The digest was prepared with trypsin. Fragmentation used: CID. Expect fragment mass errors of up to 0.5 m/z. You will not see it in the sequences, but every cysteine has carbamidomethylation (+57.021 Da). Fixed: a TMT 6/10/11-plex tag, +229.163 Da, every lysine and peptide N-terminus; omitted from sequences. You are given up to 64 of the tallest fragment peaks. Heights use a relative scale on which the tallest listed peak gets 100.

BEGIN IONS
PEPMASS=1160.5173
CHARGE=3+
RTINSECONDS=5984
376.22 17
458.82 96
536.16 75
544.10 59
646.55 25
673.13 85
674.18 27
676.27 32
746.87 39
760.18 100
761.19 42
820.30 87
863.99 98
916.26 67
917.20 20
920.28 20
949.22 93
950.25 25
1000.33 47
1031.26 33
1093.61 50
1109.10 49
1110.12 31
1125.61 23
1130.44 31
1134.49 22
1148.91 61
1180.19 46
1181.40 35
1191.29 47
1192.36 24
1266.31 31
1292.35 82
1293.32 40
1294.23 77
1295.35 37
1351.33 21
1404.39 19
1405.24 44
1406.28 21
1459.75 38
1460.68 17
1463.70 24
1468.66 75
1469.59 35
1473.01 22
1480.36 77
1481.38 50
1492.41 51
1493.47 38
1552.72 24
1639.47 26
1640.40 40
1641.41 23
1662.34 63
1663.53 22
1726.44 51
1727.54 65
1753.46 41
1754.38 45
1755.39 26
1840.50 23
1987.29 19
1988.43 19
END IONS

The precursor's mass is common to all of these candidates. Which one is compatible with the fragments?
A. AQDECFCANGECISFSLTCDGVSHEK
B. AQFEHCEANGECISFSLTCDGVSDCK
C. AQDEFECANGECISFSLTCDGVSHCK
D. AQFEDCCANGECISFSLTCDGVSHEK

Final answer: C, AQDEFECANGECISFSLTCDGVSHCK. In terms of matched b and y ions, the counts are 7 for A, 6 for B, 35 for C and 4 for D.

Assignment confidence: firm
Peak assignments:
* 376.22 = y1
* 536.16 = y2
* 760.18 = y4
* 916.26 = y6
* 1031.26 = y7
* 1191.29 = y8
* 1292.35 = y9
* 646.55 = y9²⁺
* 1492.41 = y11
* 746.87 = y11²⁺
* 1639.47 = y12
* 1726.44 = y13
* 863.99 = y13²⁺
* 920.28 = y14²⁺
* 1000.33 = y15²⁺
* 1093.61 = y17²⁺
* 1266.31 = y20²⁺
* 1468.66 = y23²⁺
* 544.10 = b3
* 949.22 = b6
* 1109.10 = b7
* 1180.19 = b8
* 1294.23 = b9
* 1351.33 = b10
* 1480.36 = b11
* 1640.40 = b12
* 1753.46 = b13
* 1840.50 = b14
* 1473.01 = b24²⁺
* 1552.72 = b25²⁺
* 673.13 = y3 or b4
* 820.30 = b5 or y12²⁺
* 1404.39 = y22²⁺ or b23²⁺
* 1463.70 = b24-H2O²⁺ or b24-NH3²⁺
* 761.19 = y4 M+1
* 917.20 = y6 M+1
* 950.25 = b6 M+1
* 1110.12 = b7 M+1
* 1192.36 = y8 M+1
* 1293.32 = y9 M+1
* 1295.35 = b9 M+1
* 1481.38 = b11 M+1
* 1493.47 = y11 M+1
* 1641.41 = b12 M+1
* 1727.54 = y13 M+1
* 1754.38 = b13 M+1